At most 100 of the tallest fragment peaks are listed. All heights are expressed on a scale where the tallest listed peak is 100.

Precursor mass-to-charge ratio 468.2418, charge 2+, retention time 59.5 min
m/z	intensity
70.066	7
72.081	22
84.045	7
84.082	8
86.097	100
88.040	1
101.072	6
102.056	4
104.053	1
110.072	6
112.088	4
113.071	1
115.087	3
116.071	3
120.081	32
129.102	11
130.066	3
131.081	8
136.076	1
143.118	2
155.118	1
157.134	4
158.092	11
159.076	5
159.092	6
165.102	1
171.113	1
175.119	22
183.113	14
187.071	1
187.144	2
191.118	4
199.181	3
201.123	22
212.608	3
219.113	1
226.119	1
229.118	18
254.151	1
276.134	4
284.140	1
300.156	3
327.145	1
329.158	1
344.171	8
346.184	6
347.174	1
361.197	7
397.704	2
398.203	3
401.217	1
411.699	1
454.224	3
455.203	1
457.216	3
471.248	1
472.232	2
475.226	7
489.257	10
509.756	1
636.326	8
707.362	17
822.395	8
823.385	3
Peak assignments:
| m/z | ion |
|---|---|
| 175.12 | y1 |
| 361.20 | y2 |
| 489.26 | y3 |
| 636.33 | y4 |
| 707.36 | y5 |
| 822.40 | y6 |
| 411.70 | y6 2+ |
| 229.12 | b2 |
| 300.16 | b3 |
| 158.09 | y1-NH3 |
| 344.17 | y2-NH3 |
| 471.25 | y3-H2O |
| 472.23 | y3-NH3 |
| 201.12 | a2 |
| 159.08 | int. DA-CO |
| 187.07 | int. DA |
| 191.12 | int. AF-CO |
| 219.11 | int. AF |
| 276.13 | int. FQ |
| 347.17 | int. AFQ |
| 84.05 | immonium Q-NH3 |
| 86.10 | immonium L/I |
| 88.04 | immonium D |
| 101.07 | immonium Q |
| 112.09 | immonium R-NH3 |
| 120.08 | immonium F |
| 159.09 | immonium W |
Peptide call: LDAFQWR (99%)
PTMs: none | Matched intensity: 68% | Bond coverage: 6 of 6

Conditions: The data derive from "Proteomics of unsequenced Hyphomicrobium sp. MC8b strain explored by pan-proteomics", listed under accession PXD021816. Origin (species): Hyphomicrobium sp. MC8b. Experimental condition: strain: MC8b; material: cells; medium: mineral minimal medium; time: exponential phase; genome: PRJEB40967. Proteolytic enzyme: trypsin. The measurements were made on Q Exactive HF.